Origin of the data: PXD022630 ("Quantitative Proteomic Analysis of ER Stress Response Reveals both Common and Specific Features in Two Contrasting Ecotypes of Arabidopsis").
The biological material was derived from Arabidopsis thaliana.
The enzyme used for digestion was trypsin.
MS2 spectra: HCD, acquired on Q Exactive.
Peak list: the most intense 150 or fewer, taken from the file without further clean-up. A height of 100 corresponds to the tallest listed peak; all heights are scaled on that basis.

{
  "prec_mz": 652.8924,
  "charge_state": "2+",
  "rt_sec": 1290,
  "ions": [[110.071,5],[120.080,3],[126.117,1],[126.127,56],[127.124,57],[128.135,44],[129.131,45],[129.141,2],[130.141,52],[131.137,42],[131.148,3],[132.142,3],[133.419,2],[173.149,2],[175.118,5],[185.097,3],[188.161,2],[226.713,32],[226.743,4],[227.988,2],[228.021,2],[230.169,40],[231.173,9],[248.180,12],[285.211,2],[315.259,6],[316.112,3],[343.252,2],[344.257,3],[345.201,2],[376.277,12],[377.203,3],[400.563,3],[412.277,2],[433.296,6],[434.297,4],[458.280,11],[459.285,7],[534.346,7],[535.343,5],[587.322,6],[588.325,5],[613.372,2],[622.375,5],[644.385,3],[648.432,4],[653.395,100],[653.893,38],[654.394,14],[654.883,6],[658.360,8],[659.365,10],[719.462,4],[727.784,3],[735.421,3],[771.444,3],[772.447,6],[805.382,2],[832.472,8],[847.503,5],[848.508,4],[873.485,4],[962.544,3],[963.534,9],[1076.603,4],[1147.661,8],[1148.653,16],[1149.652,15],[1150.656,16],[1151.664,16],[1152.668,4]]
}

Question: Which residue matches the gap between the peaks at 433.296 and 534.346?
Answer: The separation is 101.050, consistent with threonine (T) at residue mass 101.048.

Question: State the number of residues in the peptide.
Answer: Its length is 8 residues.

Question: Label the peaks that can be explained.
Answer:
* 376.277 = y1
* 433.296 = y2
* 534.346 = y3
* 847.503 = y6
* 962.544 = y7
* 343.252 = b1
* 458.280 = b2
* 587.322 = b3
* 658.360 = b4
* 771.444 = b5
* 315.259 = a1
* 644.385 = prec-NH3²⁺
* 316.112 = internal-N(deam)EA
* 230.169 = whole tag
* 126.117 = tag reporter
* 126.127 = tag reporter
* 127.124 = tag reporter
* 128.135 = tag reporter
* 129.131 = tag reporter
* 129.141 = tag reporter
* 130.141 = tag reporter
* 131.137 = tag reporter
* 131.148 = tag reporter
* 132.142 = tag reporter+i
* 231.173 = whole tag+i
* 459.285 = b2+i
* 535.343 = y3+i
* 588.325 = b3+i
* 848.508 = y6+i

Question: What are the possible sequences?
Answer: (tmt)-IN(deam)EAITGK(tmt)
Conf.: high, 99%

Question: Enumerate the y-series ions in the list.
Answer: y1, y2, y3, y6 and y7.